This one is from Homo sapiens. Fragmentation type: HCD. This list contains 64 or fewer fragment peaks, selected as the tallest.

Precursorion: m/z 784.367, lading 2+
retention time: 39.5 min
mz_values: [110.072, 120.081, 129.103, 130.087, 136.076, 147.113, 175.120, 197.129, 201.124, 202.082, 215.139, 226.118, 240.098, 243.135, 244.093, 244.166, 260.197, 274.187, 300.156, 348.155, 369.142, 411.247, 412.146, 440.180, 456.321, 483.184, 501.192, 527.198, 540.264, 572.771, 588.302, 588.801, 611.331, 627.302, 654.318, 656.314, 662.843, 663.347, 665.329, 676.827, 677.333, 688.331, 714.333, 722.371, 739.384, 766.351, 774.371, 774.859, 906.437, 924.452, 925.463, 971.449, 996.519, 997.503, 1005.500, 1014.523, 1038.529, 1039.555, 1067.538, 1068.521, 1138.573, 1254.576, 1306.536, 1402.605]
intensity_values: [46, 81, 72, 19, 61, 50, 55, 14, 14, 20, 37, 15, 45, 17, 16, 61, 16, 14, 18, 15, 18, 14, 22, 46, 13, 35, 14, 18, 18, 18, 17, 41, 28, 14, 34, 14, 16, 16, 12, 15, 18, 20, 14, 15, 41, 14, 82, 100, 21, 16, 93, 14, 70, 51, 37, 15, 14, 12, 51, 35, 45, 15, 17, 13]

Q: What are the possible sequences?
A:
- EGAGDAAAWQAEHVR (99%)

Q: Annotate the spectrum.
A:
* 110.072 = imm(H)
* 175.120 = y1
* 240.098 = b3-H2O
* 244.093 = internal-AGD
* 274.187 = y2
* 411.247 = y3
* 412.146 = b5-H2O
* 483.184 = b6-H2O
* 501.192 = b6
* 611.331 = y5
* 627.302 = y11^2
* 722.371 = y6-NH3
* 739.384 = y6
* 925.463 = y7
* 1067.538 = y9
* 1138.573 = y10

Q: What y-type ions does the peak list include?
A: y1, y2, y3, y5, y6, y7, y9, y10 and y11.

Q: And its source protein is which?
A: Protein adenylyltransferase SelO, mitochondrial (SELENOO, Q9BVL4), residues 571 to 585.

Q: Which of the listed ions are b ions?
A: b6.

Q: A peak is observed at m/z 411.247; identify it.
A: That's y3 at m/z 411.247, in other words the last 3 residues (HVR), charge 1+.